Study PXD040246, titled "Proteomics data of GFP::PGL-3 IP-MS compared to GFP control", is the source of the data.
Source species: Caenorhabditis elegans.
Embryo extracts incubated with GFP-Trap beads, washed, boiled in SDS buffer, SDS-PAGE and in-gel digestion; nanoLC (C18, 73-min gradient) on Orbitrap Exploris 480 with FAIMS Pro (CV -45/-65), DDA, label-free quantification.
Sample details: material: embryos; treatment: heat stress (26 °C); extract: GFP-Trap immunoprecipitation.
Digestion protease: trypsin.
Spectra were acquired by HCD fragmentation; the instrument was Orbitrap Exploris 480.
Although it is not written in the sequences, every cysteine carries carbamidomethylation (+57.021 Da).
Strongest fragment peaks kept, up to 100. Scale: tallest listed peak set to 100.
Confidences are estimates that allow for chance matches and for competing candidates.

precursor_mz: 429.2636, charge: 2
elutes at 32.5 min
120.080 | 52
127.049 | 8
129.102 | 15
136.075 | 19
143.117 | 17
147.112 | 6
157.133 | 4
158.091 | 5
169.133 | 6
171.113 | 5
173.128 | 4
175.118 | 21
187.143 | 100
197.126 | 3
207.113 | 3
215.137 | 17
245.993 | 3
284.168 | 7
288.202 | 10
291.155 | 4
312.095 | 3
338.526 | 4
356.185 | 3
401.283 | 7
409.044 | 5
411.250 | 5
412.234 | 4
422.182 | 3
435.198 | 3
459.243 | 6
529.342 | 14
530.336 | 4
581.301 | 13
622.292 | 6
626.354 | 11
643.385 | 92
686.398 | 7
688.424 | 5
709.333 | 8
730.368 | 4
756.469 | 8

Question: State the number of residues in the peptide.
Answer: It has 7 residues.

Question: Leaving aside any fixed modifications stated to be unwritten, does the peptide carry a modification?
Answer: None to report.

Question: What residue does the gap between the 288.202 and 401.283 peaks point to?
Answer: For a gap of 113.081, the match is leucine or isoleucine (L/I), with residue mass 113.084.

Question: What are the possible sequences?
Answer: TLNQLLR
Match probability: 99%

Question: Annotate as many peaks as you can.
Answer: 158.091 [y1-NH3] | 175.118 [y1] | 187.143 [a2] | 197.126 [b2-H2O] | 215.137 [b2] | 288.202 [y2] | 401.283 [y3] | 529.342 [y4] | 626.354 [y5-NH3] | 643.385 [y5] | 756.469 [y6]

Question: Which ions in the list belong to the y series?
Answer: y1, y2, y3, y4, y5 and y6.

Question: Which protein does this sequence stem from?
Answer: Protein bicaudal D homolog (bicd-1, V6CJ04), residues 656 to 662.

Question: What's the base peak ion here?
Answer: The peak at m/z 187.143 belongs to a2, i.e. the first 2 residues (TL), charge 1+, minus CO.

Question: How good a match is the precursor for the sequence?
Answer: Referenced to the computed m/z of 429.2638, the error is -0.5 ppm.